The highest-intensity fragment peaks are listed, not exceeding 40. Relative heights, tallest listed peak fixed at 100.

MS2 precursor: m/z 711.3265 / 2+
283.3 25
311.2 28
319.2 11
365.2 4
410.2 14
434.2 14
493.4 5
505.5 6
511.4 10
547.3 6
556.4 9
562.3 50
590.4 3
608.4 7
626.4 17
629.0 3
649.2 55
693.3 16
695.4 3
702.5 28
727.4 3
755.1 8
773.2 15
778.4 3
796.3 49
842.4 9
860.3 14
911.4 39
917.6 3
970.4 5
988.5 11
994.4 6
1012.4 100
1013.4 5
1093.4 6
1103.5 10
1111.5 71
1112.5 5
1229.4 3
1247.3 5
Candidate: FYVTDFSGADGSR
Match confidence: almost certain, 99%
Molecular formula: C63H88N16O22 | Mass error: +8.8 ppm | Share of listed intensity explained: 91% | Cleavages seen: 8 of 12 | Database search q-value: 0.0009 | Species: Serendipita vermifera | Observed mass: 1420.638 Da | Order not shown by the fragments: F1-Y2, G8-A9, G11-R13
Assigned peaks: 1012.4 y10 | 1111.5 y11 | 649.2 y7 | 562.3 y6 | 796.3 y8 | 911.4 y9 | 311.2 b2 | 702.5 prec-H2O²⁺ | 283.3 a2 | 626.4 b5 | 773.2 b6 | 434.2 y4 | 860.3 b7 | 410.2 b3 | 319.2 y3 | 988.5 b9 | 1103.5 b10 | 511.4 b4 | 556.4 y11²⁺ | 842.4 b7-H2O | 608.4 b5-H2O | 994.4 y10-H2O | 547.3 y11-H2O²⁺ | 1093.4 y11-H2O | 1013.4 y10 M+1 | 1112.5 y11 M+1 | 970.4 b9-H2O | 778.4 y8-H2O | 1229.4 b12-H2O

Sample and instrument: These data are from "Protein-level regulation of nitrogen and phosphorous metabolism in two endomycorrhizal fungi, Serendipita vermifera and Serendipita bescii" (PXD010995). The sample under study is from Serendipita vermifera MAFF 305830. Recorded for this sample: method: 2D LC-MS/MS, LTQ Orbitrap. The peptides come from proteins digested with trypsin. MS2 resolution: low (0.5 m/z tolerance).